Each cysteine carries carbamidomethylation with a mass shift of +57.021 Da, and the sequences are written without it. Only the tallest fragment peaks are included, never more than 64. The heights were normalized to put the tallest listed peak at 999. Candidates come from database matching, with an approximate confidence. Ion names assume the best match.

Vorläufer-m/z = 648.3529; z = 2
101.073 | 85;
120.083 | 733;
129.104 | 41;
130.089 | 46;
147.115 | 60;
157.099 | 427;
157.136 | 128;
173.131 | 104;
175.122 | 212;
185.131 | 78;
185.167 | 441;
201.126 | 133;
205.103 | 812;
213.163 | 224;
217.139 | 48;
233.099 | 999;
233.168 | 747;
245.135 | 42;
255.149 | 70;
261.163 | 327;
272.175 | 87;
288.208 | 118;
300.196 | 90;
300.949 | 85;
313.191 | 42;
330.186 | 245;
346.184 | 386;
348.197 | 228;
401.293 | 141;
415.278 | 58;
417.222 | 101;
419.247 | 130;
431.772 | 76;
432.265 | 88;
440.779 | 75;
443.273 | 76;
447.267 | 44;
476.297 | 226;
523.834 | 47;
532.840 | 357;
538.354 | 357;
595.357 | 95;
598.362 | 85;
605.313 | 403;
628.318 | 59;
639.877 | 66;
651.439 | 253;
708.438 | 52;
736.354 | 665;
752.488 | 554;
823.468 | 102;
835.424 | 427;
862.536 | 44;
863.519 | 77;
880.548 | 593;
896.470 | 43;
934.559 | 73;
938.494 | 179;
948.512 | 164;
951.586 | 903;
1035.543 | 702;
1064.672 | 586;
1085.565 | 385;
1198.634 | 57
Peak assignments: Imm-F (120.083), y1 (175.122), a2 (233.168), y2-NH3 (255.149), b2 (261.163), y2 (272.175), internal SLV (300.196), b3-H2O (330.186), b3 (348.197), y3 (419.247), b4-H2O (443.273), y5 (605.313), y6 (736.354), y7 (835.424), y8 (948.512), y9 (1035.543)
Match: FLSLVMGEFPR - 0.90; alternatively FISLVMGEFPR - 0.10
These differ only by I and L, which have the same mass.
PTMs: none
Elemental formula: C61H94N14O15S
Mass error: +13.0 ppm
Matched intensity: 34%
Cleavages seen: 8 of 10
Precursor neutral mass: 1294.691 Da
Residues whose order the peaks leave open: F1-L2, G7-E8

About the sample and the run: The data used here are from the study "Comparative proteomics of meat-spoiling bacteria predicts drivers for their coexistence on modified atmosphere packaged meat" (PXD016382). Sample details: material: bacterial cells; medium: meat simulation medium; time: exponential growth phase. Proteolytic enzyme: trypsin. Peptides were fragmented with HCD and the spectra were recorded on Q Exactive HF-X.